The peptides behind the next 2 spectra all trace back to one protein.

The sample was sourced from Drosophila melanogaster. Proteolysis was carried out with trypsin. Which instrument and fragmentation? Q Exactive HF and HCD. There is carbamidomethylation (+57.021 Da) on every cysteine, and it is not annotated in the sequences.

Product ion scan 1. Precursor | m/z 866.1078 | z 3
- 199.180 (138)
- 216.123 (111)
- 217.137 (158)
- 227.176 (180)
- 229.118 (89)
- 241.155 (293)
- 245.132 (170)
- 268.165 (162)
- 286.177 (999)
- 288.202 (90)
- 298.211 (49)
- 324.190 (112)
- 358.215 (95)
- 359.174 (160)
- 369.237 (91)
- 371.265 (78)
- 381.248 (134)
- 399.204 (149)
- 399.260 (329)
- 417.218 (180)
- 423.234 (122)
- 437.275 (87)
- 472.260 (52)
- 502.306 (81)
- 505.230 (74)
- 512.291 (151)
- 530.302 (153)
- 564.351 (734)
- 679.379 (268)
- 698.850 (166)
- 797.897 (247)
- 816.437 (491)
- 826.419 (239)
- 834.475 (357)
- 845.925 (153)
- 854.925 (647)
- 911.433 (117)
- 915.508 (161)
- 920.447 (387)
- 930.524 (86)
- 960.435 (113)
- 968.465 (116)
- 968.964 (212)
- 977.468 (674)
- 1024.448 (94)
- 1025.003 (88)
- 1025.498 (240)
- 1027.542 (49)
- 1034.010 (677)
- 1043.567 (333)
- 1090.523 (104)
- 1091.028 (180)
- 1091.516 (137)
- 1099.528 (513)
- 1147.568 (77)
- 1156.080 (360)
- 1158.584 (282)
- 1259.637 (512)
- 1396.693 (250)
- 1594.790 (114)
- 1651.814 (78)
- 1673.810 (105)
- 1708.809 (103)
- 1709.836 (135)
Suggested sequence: TAILMLNMGGPTHTDQVHDYLLR
Certainty: high, 99%
Fragment matches:
* 286.18 = b3
* 564.35 = y4
* 1034.01 = y18++
* 977.47 = y17++
* 854.93 = y15++
* 1099.53 = y19++
* 1259.64 = y10
* 816.44 = y6
* 920.45 = y16++
* 1156.08 = y20++
* 1043.57 = y8
* 399.26 = b4
* 1158.58 = y9
* 679.38 = y5
* 1396.69 = y11
* 797.90 = y13++
* 1025.50 = y18-NH3++
* 826.42 = y14++
* 968.96 = y17-NH3++
* 227.18 = internal IL
* 1091.03 = y19-NH3++
* 245.13 = internal LM
* 698.85 = y11++
* 268.17 = b3-H2O
* 915.51 = y7
* 359.17 = internal MLN
* 217.14 = internal LM-CO
* 845.93 = y15-H2O++
* 530.30 = b5
* 512.29 = b5-H2O
* 199.18 = internal IL-CO
* 381.25 = b4-H2O
* 911.43 = y16-H2O++
* 968.47 = y17-H2O++
* 1594.79 = y13
* 1090.52 = y19-H2O++
* 358.22 = internal ILM
* 288.20 = y2
* 1025.00 = y18-H2O++
* 502.31 = a5
* 371.27 = a4
* 1651.81 = y14
* 1147.57 = y20-NH3++
* 472.26 = internal LMLN
* 298.21 = internal AIL

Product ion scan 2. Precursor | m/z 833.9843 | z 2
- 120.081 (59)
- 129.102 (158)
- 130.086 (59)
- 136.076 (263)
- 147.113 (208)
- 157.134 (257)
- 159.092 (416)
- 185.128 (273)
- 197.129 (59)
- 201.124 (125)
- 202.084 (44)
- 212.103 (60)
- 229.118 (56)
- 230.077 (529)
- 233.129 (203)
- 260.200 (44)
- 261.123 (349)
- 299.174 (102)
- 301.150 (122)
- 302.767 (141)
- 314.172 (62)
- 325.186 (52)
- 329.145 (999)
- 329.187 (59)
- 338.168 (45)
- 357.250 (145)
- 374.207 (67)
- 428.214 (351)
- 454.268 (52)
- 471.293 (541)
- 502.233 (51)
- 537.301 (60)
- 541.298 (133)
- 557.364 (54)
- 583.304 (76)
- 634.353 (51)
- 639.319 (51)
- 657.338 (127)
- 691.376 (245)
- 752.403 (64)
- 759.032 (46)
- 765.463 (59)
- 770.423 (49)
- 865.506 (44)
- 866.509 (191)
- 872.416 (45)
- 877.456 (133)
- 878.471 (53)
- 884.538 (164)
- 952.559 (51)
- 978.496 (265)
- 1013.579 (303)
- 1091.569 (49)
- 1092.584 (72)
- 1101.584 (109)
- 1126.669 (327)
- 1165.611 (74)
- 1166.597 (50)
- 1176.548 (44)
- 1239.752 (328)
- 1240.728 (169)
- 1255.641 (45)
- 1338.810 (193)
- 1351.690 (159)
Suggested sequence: NDVVILFTAHSLPLK
Certainty: high, 99%
Fragment matches:
* 329.15 = b3
* 230.08 = b2
* 428.21 = b4
* 1239.75 = y11
* 1126.67 = y10
* 1013.58 = y9
* 147.11 = y1
* 1338.81 = y12
* 866.51 = y8
* 129.10 = y1-H2O
* 357.25 = y3
* 541.30 = b5
* 201.12 = internal SL
* 301.15 = a3
* 1092.58 = b10-H2O
* 130.09 = y1-NH3
* 765.46 = y7
* 120.08 = imm F
* 557.36 = y5
* 202.08 = a2
* 260.20 = y2
Apparently also in the isolation window: IAEPYITWGYPNLK, charge 2, m/z 832.94; its peaks: b2 185.13, b3 314.17, y4 471.29, y5 634.35, y6 691.38, y7 877.46

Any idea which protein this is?
Ferrochelatase, mitochondrial (FeCh, Q9V9S8).

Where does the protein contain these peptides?
TAILMLNMGGPTHTDQVHDYLLR (29-51), NDVVILFTAHSLPLK (214-228).

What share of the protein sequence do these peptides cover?
Covered residues: 38/384 (10%).